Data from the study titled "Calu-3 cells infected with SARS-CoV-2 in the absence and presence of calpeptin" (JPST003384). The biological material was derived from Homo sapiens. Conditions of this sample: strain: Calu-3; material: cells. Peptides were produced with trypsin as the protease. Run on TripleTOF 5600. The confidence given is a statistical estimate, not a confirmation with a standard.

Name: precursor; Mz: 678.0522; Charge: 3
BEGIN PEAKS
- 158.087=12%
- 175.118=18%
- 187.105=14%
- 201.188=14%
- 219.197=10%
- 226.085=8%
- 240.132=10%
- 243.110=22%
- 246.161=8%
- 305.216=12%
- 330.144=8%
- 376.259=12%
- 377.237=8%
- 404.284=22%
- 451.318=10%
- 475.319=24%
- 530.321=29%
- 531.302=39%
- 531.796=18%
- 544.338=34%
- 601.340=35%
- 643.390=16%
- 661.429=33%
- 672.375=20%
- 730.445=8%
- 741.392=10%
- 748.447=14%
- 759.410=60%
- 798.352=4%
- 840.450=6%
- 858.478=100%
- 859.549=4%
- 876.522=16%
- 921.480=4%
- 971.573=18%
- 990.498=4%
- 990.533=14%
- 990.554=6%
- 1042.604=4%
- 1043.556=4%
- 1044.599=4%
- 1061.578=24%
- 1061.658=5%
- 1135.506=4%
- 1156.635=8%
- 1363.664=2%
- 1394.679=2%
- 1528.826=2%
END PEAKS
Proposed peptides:
#1 [iTRAQ8plex]-VASVSQNAIVSAAGNIAR - 0.99
Elemental formula: C79[13C]7H150N27[15N]O28; Calculated mass: 2031.1380 Da; Matched intensity: 66%; From protein: Nuclear pore complex protein Nup155 (NUP155, O75694); Residues: 315-332; Organism: Homo sapiens; Order not fixed by the main ion series: S3-V4, A13-I16
Labelled peaks:
  175.118 y1
  243.110 internal-QN
  246.161 y2
  305.216 cleaved tag
  330.144 internal-SQN
  404.284 b1
  475.319 b2
  544.338 b3-H2O
  601.340 y6
  661.429 b4
  672.375 y7
  730.445 b5-H2O
  741.392 y8-H2O
  748.447 b5
  759.410 y8
  858.478 y9
  876.522 b6
  971.573 y10
  990.554 b7
  1042.604 y11
  1061.578 b8
  1156.635 y12